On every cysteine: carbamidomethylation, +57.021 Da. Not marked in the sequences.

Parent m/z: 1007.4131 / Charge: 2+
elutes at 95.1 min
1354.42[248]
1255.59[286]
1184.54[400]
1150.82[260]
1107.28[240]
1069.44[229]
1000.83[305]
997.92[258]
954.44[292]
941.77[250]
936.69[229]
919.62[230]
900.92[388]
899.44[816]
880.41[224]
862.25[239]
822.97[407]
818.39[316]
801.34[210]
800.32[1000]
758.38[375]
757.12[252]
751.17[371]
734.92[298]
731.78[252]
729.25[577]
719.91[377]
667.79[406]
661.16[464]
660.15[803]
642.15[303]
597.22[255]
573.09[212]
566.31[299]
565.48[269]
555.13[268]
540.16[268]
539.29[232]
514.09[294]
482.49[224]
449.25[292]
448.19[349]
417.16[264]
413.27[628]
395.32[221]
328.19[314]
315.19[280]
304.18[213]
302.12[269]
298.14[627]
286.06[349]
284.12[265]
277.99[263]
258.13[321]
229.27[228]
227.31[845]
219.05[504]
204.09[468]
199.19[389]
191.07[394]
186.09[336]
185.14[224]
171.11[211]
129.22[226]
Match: MSTDPEADGIVAS[Phospho]PDDEGK
Reliability: 99%
Other possibilities: n/a
Monoisotopic mass: 2012.7922 Da
Error: +9.7 ppm
Matched intensity: 36%
Bond coverage: 5 of 18
Measured neutral mass: 2012.812 Da
Assigned peaks: 186.09: y2-H2O, 191.07: a2, 204.09: y2, 219.05: b2, 302.12: b3-H2O, 315.19: y3-H2O, 417.16: b4-H2O, 448.19: y4, 514.09: b5-H2O, 660.15: y6, 729.25: y7-H3PO4, 800.32: y8-H3PO4, 801.34: y8-H3PO4+i, 899.44: y9-H3PO4, 941.77: y18(2+), 1069.44: y11-H3PO4, 1184.54: y12-H3PO4, 1255.59: y13-H3PO4, 1354.42: b13

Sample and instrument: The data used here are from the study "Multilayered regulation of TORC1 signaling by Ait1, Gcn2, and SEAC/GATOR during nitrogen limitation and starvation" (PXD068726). The sample was sourced from Saccharomyces cerevisiae. Proteolytic enzyme: trypsin. Instrument = Orbitrap Fusion Lumos. Fragment m/z values are accurate only to about 0.5.